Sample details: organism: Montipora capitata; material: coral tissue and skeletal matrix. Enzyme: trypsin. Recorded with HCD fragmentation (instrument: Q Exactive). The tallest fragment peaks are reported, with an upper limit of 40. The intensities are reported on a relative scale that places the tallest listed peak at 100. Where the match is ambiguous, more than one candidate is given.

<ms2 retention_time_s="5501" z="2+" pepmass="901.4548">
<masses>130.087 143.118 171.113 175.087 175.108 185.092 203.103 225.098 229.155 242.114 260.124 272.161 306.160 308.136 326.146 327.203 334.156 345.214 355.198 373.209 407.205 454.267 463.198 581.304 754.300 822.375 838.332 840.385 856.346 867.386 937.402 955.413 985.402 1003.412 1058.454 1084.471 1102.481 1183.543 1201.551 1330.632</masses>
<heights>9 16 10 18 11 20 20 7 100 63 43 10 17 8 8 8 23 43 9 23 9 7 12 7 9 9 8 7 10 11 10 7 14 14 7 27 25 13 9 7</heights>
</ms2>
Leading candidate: TTGIVFDSGDGVSHTVPI
P(correct): 0.90
Mods: none | Calculated mass: 1800.8894 Da | Matched intensity: 59% | Termini: one end was not made by the enzyme | Residues whose order the peaks leave open: F6-V16, P17-I18
Peak assignments: 229.155 [y2], 242.114 [b3-H2O], 345.214 [a4], 260.124 [b3], 373.209 [b4], 185.092 [b2-H2O], 203.103 [b2], 143.118 [int(GI-CO)], 175.108 [a2], 171.113 [int(GI)], 272.161 [int(TGI)], 355.198 [b4-H2O], 308.136 [int(SHT-H2O)], 326.146 [int(SHT)], 225.098 [int(SH)], 1330.632 [y13], 454.267 [b5-H2O]